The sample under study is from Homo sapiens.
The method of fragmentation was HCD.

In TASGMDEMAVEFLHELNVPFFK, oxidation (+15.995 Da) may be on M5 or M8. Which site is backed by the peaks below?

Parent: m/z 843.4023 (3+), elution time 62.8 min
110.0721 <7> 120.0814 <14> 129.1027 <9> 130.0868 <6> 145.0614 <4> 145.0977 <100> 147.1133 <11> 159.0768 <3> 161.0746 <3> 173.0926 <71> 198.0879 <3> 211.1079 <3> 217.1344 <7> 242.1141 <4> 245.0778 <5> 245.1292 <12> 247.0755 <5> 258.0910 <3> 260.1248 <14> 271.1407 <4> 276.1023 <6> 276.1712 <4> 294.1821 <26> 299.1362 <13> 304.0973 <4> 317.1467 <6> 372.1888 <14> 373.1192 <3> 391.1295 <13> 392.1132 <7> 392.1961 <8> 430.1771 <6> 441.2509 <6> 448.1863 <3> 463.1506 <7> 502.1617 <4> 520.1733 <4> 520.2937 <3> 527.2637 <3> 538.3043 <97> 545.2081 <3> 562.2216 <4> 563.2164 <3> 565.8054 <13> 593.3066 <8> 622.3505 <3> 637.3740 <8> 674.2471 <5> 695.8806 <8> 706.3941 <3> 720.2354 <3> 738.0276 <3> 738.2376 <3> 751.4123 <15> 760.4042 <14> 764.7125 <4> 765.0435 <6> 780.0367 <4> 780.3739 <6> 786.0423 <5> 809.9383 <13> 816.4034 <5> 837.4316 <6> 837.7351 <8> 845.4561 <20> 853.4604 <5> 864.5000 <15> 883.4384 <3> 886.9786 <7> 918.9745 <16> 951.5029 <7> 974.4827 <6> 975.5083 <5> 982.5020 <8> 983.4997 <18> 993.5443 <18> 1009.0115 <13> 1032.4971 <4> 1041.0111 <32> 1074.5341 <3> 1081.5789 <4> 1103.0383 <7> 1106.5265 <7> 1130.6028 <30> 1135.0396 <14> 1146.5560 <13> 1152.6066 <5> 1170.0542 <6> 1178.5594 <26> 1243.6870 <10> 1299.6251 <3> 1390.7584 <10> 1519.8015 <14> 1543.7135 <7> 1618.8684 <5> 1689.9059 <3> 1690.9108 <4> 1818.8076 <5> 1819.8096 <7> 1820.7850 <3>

The modified residue is M8: TASGMDEM(+15.99)AVEFLHELNVPFFK. M8 accounts for y15++ at 918.9745, y16++ at 983.4997 and y17++ at 1041.0111, which M5 cannot do.

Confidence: confident
Fragment ions:
147.1133 → y1
294.1821 → y2
441.2509 → y3
538.3043 → y4
637.3740 → y5
751.4123 → y6
864.5000 → y7
993.5443 → y8
1130.6028 → y9
565.8054 → y9++
1243.6870 → y10
622.3505 → y10++
1390.7584 → y11
695.8806 → y11++
1519.8015 → y12
760.4042 → y12++
1618.8684 → y13
809.9383 → y13++
1689.9059 → y14
845.4561 → y14++
918.9745 → y15++
983.4997 → y16++
1041.0111 → y17++
1106.5265 → y18++
1135.0396 → y19++
1178.5594 → y20++
786.0423 → y20+++
173.0926 → b2
260.1248 → b3
317.1467 → b4
448.1863 → b5
563.2164 → b6
129.1027 → y1-H2O
130.0868 → y1-NH3
276.1712 → y2-H2O
520.2937 → y4-H2O
886.9786 → y15-CH4SO++
951.5029 → y16-CH4SO++
974.4827 → y16-H2O++
1009.0115 → y17-CH4SO++
1032.4971 → y17-NH3++
1074.5341 → y18-CH4SO++
1103.0383 → y19-CH4SO++
1146.5560 → y20-CH4SO++
1170.0542 → y20-NH3++
242.1141 → b3-H2O
299.1362 → b4-H2O
430.1771 → b5-H2O
545.2081 → b6-H2O
674.2471 → b7-H2O
145.0977 → a2
145.0614 → internal SG
159.0768 → internal AS
217.1344 → internal PF-CO
245.0778 → internal DE
245.1292 → internal PF
247.0755 → internal MD
258.0910 → internal SGM-H2O
276.1023 → internal SGM
304.0973 → internal GMD
391.1295 → internal SGMD
392.1132 → internal DEM(+15.99)
392.1961 → internal PFF
463.1506 → internal DEM(+15.99)A
527.2637 → internal EFLH
110.0721 → immonium H
120.0814 → immonium F
1690.9108 → y14 isotope